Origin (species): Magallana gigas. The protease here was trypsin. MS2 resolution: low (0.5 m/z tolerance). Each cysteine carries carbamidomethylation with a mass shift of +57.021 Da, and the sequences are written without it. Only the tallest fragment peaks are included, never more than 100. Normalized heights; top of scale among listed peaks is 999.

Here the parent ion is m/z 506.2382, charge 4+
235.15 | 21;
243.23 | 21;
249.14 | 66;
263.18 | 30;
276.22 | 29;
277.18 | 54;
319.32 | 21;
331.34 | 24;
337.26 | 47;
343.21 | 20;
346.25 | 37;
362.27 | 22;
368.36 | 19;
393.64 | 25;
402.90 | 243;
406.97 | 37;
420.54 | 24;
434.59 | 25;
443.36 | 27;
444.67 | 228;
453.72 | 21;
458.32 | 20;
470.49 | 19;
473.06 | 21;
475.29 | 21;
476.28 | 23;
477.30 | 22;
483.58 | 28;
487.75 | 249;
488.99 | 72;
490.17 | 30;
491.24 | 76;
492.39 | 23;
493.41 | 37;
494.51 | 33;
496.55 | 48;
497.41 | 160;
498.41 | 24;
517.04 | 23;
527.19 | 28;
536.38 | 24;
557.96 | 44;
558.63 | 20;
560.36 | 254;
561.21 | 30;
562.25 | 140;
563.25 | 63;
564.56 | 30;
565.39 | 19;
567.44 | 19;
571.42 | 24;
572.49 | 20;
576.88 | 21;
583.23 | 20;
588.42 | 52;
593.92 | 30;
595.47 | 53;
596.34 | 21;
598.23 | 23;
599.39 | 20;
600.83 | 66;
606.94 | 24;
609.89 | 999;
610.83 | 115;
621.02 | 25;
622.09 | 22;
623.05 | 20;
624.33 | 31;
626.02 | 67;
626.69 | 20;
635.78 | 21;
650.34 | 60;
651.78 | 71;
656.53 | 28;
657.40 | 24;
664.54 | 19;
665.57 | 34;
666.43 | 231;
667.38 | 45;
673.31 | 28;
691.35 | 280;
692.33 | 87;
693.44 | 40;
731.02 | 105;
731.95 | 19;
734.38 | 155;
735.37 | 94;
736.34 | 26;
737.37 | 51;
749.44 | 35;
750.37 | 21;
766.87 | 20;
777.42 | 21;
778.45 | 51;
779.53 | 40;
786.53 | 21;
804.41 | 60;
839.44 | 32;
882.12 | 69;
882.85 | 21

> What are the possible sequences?
* HMEEGKYDEVLEACALK, probability 0.99

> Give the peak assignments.
b10++ (609.89), y6 (691.35), b9++ (560.36), b12+++ (487.75), y7++ (402.90), b11++ (666.43), b11+++ (444.67), y5 (562.25), b12++ (731.02), y6 iso1 (692.33), y4 (491.24), y5 iso1 (563.25), b4 (527.19), y4 iso1 (492.39)